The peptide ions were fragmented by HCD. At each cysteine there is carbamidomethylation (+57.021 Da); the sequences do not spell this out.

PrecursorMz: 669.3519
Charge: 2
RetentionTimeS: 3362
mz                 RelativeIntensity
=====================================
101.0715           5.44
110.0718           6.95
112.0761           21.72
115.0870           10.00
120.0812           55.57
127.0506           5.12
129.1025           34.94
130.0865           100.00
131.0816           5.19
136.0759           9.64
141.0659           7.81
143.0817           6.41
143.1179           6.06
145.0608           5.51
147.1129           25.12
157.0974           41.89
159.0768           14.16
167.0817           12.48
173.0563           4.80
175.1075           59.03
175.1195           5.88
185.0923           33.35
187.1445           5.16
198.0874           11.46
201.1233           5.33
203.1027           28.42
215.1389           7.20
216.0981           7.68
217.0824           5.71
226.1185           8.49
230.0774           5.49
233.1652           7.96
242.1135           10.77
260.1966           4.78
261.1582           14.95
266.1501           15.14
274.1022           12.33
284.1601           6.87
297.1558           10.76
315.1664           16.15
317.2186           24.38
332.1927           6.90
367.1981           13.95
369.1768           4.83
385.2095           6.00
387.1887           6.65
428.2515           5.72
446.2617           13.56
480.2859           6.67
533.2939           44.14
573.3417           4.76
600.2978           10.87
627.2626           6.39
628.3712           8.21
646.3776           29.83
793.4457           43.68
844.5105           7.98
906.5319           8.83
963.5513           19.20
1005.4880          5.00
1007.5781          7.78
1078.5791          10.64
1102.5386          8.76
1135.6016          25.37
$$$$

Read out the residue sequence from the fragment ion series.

With a charge of 2+, the precursor at m/z 669.3519 amounts to 1336.689 Da as a neutral molecule.

y ions: C-terminus first, starting mass water plus a proton (19.018):
y1 147.1129: +128.0951 = K
y2 260.1966: +113.0837 = L/I
y3 317.2186: +57.0220 = G
y4 446.2617: +129.0431 = E
y5 533.2939: +87.0322 = S
y6 646.3776: +113.0837 = L/I
y7 793.4457: +147.0681 = F
y8 906.5319: +113.0862 = L/I
y9 963.5513: +57.0194 = G
y10 1078.5791: +115.0278 = maybe D
y11 1135.6016: +57.0225 = G
Beyond the last y ion, up to the whole peptide (MH+): 202.09 = possibly A + M, or T + T (order not shown)

From these steps alone: <202.09>G<115.0278>GLFLSEGLK. L is written for L/I.

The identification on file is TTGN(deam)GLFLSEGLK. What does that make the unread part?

Gap 202.09 -> TT (202.095)
Gap 115.0278 -> N(deam) (115.027)
The whole peptide comes to 1336.687 Da, against 1336.689 measured.

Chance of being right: 0.99
Assigned peaks: 130.0865 is y1-17 | 175.1075 is a2 | 120.0812 is F immonium | 533.2939 is y5 | 793.4457 is y7 | 129.1025 is y1-18 | 185.0923 is b2-18 | 646.3776 is y6 | 203.1027 is b2 | 1135.6016 is y11 | 147.1129 is y1 | 317.2186 is y3 | 963.5513 is y9 | 261.1582 is int LF | 159.0768 is int TG | 446.2617 is y4 | 274.1022 is int TGN(deam) | 242.1135 is b3-18 | 1078.5791 is y10 | 906.5319 is y8 | 628.3712 is y6-18 | 233.1652 is int LF-28 | 141.0659 is int TG-18 | 387.1887 is int LSEG | 428.2515 is y4-18 | 217.0824 is int SE | 145.0608 is int GN(deam)-28 | 230.0774 is int GN(deam)G | 201.1233 is int LS | 131.0816 is int TG-28 | 173.0563 is int GN(deam) | 260.1966 is y2